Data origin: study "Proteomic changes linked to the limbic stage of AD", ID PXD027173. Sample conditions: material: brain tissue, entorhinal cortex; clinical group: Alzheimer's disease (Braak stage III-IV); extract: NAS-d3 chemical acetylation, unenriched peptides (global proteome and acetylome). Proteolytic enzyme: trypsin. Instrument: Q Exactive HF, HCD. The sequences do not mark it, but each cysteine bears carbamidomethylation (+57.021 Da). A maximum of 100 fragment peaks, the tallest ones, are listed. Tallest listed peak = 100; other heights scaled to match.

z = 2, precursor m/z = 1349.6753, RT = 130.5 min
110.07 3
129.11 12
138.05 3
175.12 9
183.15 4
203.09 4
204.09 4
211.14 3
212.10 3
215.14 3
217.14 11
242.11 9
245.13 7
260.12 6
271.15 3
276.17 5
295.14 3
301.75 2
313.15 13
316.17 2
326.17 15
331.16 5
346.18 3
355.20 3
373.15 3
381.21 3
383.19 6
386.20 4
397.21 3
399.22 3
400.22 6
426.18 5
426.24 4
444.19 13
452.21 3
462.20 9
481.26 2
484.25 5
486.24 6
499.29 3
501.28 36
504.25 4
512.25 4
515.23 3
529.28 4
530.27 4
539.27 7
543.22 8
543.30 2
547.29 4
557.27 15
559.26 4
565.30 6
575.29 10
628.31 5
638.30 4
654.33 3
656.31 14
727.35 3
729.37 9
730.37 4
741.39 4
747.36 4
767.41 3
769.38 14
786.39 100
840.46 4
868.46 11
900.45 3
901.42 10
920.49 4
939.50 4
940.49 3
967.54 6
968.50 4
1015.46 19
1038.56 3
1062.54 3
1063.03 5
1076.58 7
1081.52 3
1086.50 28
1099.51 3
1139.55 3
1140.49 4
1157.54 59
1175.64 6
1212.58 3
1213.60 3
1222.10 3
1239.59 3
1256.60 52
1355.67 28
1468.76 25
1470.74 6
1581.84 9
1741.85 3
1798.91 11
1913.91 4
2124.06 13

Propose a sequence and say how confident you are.
MITGTAPLDGCILVVAANDGPMPQTR
Confidence: confident
Lower-ranked matches: n/a

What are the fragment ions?
y1 (175.12), y2 (276.17), y4 (501.28), y6 (729.37), y7 (786.39), y8 (901.42), y9 (1015.46), y10 (1086.50), y11 (1157.54), y12 (1256.60), y13 (1355.67), y14 (1468.76), y15 (1581.84), y17 (1798.91), y18 (1913.91), y20 (2124.06), y20++ (1062.54), b2 (245.13), b3 (346.18), b5 (504.25), b6 (575.29), b9 (900.45), y4-NH3 (484.25), y12-NH3 (1239.59), b5-H2O (486.24), b6-H2O (557.27), b7-H2O (654.33), b8-H2O (767.41), b12-H2O (1212.58), a2 (217.14), a6 (547.29), PL-CO internal (183.15), PL internal (211.14), IT internal (215.14), TGT-H2O internal (242.11), TGT internal (260.12), PLD internal (326.17), TGTA internal (331.16), PLDG internal (383.19), APLD internal (397.21), PLDGC internal (543.22), PLDGCI internal (656.31), y20++ isotope (1063.03)

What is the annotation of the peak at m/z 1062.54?
m/z 1062.54 represents y20++, namely the last 20 residues (PLDGCILVVAANDGPMPQTR), charge 2+.